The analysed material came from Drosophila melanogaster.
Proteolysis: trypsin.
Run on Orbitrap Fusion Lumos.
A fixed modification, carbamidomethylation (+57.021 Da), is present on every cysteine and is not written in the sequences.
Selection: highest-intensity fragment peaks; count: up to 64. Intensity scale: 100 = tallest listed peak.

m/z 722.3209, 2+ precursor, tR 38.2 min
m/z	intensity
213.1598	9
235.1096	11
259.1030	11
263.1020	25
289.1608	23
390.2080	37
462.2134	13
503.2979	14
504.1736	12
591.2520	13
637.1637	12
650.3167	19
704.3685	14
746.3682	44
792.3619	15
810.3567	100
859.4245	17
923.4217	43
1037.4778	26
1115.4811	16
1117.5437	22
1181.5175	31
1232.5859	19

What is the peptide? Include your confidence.
FDSGNLCM[Oxidation]ITGGR [near certain, 99%]

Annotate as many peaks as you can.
[(289.1608, "y(3) +GGR"), (390.2080, "y(4) +T"), (503.2979, "y(5) +I"), (650.3167, "y(6) +M[Oxidation]"), (810.3567, "y(7) +C"), (1037.4778, "y(9) +NL"), (1181.5175, "y(11) +SG"), (263.1020, "b(2) +FD"), (792.3619, "y(7)-H2O"), (1117.5437, "y(11)-CH4SO"), (504.1736, "b(5)-NH3"), (235.1096, "a(2)"), (259.1030, "internal SGN")]

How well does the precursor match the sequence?
Taking 722.3214 as the calculated m/z, the error equals -0.7 ppm.

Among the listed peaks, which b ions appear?
b2.